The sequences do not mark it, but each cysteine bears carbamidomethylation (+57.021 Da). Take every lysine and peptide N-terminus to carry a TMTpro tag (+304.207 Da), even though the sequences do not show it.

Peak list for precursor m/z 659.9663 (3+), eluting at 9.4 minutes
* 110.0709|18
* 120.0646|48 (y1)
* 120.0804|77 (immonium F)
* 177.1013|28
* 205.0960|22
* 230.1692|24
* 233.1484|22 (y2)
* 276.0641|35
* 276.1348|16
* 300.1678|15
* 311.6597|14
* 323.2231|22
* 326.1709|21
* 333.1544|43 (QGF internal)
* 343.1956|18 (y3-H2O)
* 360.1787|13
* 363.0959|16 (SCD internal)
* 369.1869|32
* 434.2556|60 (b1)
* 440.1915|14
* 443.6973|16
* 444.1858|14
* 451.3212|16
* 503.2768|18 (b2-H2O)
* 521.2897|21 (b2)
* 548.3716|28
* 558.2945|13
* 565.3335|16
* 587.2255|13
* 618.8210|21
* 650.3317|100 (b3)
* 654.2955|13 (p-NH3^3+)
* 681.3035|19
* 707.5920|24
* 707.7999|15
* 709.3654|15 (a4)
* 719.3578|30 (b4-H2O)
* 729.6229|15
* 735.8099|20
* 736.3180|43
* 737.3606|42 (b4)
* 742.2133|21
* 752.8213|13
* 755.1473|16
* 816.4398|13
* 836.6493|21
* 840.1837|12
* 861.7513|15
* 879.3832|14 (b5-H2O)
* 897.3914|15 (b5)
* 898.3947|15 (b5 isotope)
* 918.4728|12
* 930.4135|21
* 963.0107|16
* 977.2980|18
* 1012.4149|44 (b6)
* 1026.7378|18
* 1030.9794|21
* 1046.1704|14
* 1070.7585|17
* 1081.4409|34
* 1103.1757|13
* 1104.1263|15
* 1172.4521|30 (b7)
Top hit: ESESCDCLQGFQLT
Certainty: 99%
Modifications: only the fixed ones
Theoretical neutral mass: 1976.8780 Da
Mass error: -0.5 ppm
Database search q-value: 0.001
Measured neutral mass: 1976.877 Da
Peptide ends: one end was not made by the enzyme

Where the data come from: The sample is from Homo sapiens. Conditions of this sample: run type: fraction series; material: spinal cord tissue; extract: high-pH reversed-phase peptide fraction; fraction: 43. Protease: trypsin. The mass spectrometer used was Orbitrap Astral, with HCD as the fragmentation method.